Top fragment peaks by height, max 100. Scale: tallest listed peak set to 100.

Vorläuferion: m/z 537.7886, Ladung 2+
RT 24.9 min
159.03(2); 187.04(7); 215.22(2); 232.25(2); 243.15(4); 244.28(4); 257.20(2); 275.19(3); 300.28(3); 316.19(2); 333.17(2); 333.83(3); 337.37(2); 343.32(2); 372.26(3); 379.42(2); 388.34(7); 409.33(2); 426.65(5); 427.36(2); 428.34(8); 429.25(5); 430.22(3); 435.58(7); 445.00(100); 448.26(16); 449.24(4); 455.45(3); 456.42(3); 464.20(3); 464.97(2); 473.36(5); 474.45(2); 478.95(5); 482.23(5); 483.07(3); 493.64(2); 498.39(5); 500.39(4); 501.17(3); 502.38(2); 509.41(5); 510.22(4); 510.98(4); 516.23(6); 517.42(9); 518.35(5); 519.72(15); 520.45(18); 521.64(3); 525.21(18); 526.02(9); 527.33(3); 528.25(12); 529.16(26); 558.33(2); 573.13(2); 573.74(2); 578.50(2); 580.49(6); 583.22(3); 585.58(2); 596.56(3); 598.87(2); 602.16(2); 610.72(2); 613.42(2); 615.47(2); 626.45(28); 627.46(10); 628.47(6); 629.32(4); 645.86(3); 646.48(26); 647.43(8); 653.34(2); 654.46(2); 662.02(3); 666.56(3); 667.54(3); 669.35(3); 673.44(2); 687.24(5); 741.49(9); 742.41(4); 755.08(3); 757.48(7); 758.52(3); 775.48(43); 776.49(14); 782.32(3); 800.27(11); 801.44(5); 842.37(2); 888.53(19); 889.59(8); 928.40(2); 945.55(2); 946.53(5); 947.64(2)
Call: ADELEELKK (confident)
PTMs: none; Chemical formula: C46H79N11O18; Error: +2.0 ppm; Matched intensity: 39%; Source protein: Mitochondria-eating protein C-terminal domain-containing protein (A0A8W8LCD9); Measured neutral mass: 1073.563 Da; Order not fixed by the main ion series: A1-D2
Fragment matches: 445.00 [y7++] | 529.16 [precursor-H2O++] | 646.48 [y5] | 888.53 [y7] | 800.27 [b7] | 741.49 [y6-H2O] | 517.42 [y4] | 647.43 [y5 iso1] | 889.59 [y7 iso1] | 388.34 [y3] | 187.04 [b2] | 687.24 [b6] | 801.44 [b7 iso1] | 500.39 [y4-NH3] | 669.35 [b6-H2O] | 275.19 [y2] | 782.32 [b7-H2O] | 316.19 [b3] | 928.40 [b8]

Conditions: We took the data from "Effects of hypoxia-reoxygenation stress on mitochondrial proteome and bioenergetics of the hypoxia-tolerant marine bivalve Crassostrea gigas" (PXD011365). The sample comes from Magallana gigas. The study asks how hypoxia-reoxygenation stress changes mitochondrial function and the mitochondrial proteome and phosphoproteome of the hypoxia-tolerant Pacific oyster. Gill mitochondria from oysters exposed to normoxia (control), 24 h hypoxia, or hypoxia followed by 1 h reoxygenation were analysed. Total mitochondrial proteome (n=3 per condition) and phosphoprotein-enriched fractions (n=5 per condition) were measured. The sample: material: gill mitochondria. The sample was digested using trypsin. Which fragmentation method? CID. Fragment m/z values are accurate only to about 0.5.